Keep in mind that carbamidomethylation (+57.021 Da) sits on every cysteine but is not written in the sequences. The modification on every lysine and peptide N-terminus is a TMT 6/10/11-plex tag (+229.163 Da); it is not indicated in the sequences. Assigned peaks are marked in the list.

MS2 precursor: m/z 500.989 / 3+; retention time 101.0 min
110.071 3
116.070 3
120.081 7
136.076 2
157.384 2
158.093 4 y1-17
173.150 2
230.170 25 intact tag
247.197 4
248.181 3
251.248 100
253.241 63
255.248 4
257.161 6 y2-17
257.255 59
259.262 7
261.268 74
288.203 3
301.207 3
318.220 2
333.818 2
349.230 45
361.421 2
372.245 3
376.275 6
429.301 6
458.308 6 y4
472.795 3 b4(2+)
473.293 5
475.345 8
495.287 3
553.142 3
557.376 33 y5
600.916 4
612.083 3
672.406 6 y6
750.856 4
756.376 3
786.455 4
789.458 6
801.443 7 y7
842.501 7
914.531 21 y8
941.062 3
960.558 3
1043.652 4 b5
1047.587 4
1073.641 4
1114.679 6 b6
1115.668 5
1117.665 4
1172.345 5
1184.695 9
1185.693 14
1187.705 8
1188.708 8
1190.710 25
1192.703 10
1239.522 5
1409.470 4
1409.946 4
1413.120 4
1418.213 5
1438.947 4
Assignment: KLEDVALVR 90%
Modifications: only the fixed ones; Formula: C62[13C]8H123N15[15N]2O18; Monoisotopic mass: 1499.9441 Da; Intensity explained: 17%; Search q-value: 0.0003; Precursor neutral mass: 1499.945 Da

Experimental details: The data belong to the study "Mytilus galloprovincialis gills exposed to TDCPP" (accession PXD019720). The sample material stems from Mytilus galloprovincialis. Recorded for this sample: run type: fraction series; material: gills; mixed conditions: control, solvent control (acetone) and TDCPP 10 µg/L at 7 and 28 days; extract: high pH reversed-phase peptide fraction; fraction: fraction 5. Digestion enzyme: trypsin. Mass spectrometer used: LTQ Orbitrap Elite.